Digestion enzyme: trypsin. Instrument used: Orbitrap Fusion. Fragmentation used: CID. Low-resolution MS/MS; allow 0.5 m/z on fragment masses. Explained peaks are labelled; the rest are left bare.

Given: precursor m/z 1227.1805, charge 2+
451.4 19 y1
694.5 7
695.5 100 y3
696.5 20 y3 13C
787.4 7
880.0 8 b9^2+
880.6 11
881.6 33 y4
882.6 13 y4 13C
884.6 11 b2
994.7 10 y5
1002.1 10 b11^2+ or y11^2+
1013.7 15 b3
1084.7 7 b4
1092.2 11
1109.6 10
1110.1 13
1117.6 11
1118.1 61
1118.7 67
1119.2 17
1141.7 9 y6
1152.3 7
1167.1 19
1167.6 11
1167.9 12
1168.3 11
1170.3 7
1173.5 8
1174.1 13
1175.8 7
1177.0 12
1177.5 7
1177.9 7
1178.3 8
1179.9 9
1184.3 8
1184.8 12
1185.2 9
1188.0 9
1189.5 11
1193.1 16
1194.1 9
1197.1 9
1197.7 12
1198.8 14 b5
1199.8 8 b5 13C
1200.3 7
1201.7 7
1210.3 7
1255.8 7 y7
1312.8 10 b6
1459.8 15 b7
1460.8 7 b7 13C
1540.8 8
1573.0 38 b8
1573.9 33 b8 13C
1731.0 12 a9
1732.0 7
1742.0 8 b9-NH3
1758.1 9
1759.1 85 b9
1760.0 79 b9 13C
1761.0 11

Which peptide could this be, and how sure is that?
#1 (itraq8)-FK(itraq8)EANNFLWPFK(itraq8): 0.99

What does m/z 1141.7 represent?
The ion at m/z 1141.7 is y6, corresponding to the last 6 residues (FLWPFK), charge 1+.

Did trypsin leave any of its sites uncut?
No cut occurred after K2, so the count is 1.

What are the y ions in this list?
y1, y3, y4, y5, y6 and y7.

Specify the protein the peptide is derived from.
Large ribosomal subunit protein uL30 (Rpl7, P05426), residues 213 to 224; it is shared, with other genes numbering 3.